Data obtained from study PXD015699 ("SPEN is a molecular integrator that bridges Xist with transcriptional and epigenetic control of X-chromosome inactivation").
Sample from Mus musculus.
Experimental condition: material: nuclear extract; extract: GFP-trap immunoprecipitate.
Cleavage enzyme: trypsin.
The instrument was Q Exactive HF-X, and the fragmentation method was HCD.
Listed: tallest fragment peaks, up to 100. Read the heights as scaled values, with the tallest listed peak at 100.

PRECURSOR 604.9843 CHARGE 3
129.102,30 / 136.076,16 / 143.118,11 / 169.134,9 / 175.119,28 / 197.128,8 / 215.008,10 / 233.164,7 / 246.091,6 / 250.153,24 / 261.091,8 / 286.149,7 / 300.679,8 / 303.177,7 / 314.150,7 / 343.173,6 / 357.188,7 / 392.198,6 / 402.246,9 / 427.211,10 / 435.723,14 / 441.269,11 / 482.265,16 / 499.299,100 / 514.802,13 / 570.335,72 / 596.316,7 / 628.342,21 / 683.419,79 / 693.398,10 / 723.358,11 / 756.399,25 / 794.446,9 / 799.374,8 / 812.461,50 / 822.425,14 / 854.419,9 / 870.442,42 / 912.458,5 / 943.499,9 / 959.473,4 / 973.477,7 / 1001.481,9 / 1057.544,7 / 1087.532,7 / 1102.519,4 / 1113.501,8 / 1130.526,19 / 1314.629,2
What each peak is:
ion	m/z
y1	175.12
y2	303.18
y3	402.25
y4	499.30
y4 2+	250.15
y5	570.34
y6	683.42
y7	812.46
y8	943.50
y9	1057.54
b3	357.19
b6	628.34
b7	756.40
b8	870.44
b8 2+	435.72
b9	1001.48
b10	1130.53
y2-NH3	286.15
y7-H2O	794.45
b8-NH3 2+	427.21
b10-NH3	1113.50
int(PV-CO)	169.13
int(PV)	197.13
int(NM)	246.09
int(ME)	261.09
Putative peptide: AERTGLQNMELAPVQR
ID confidence: 0.99
Next best: none close
Monoisotopic mass: 1811.9312 Da; Precursor error: -0.1 ppm; Intensity explained: 72%; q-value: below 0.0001; Observed mass: 1811.931 Da; Order not fixed by the main ion series: A1-R3, T4-L6